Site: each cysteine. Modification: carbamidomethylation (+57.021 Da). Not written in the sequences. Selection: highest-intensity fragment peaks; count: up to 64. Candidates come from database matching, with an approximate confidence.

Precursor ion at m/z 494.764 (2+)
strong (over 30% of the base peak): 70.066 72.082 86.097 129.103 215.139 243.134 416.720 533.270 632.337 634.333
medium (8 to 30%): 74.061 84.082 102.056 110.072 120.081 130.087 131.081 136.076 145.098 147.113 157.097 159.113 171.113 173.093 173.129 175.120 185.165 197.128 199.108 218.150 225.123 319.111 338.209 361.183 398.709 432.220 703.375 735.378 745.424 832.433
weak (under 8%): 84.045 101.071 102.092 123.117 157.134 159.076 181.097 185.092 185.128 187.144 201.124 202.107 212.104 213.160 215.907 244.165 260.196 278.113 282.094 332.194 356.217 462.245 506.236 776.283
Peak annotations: y(1) +R 175.120; y(3) +WT 462.245; y(5) +TA 634.333; y(6) +T 735.378; y(7) +P 832.433; y(7)++ 416.720; b(2) +GV 157.097; a(2) 129.103; immonium P 70.066; immonium V 72.082; immonium T 74.061
Likeliest peptide: GVPTTAWTR
Match confidence: near certain, 99%
PTMs: none
Calculated mass: 987.5138 Da
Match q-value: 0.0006
Order not fixed by the main ion series: G1-V2, T5-A6, W7-T8

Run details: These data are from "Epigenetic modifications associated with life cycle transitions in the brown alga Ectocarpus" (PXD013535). Organism: Ectocarpus siliculosus. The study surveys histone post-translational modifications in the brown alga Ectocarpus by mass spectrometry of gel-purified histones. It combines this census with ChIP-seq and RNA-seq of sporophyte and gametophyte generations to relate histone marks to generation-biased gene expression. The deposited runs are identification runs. Sample conditions: strain: Ec32; material: histones from isolated nuclei; extract: acid-extracted histones, SDS-PAGE gel band, protease digest. Proteolytic enzyme: trypsin. Setup: Q Exactive HF-X, HCD.